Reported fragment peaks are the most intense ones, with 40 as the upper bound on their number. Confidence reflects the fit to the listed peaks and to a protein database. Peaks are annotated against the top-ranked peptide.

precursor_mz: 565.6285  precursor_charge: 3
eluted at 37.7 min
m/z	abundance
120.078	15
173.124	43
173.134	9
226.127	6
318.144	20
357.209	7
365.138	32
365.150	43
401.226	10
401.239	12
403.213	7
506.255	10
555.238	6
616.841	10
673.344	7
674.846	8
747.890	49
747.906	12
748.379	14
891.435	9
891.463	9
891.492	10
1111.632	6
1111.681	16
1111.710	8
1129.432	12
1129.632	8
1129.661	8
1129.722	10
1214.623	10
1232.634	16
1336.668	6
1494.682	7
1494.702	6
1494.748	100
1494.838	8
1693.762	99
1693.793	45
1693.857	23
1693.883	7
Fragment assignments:
- y4, 506.255
- y11, 1232.634
- y11²⁺, 616.841
- y13 +FD, 1494.748
- y13²⁺, 747.890
- y11-H2O, 1214.623
- a2, 173.124
- internal KDL, 357.209
- imm(F), 120.078
- y13²⁺ 13C, 748.379
Candidate peptides:
1. SLFDEEGAKIVKDLM	0.60
Precursor neutral mass: 1693.864 Da

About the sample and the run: Source species: Homo sapiens. The sample: run type: fraction series; strain: IHW09013; material: HLA-homozygous B lymphoblastoid cells; medium: RPMI with 15% fetal bovine serum and sodium pyruvate; extract: HLA-DQ-bound peptides (SPVL3 antibody affinity eluate); fraction: RP-HPLC fraction 26. Undigested sample; no protease applied. The experiment used TripleTOF 5600 as its mass spectrometer.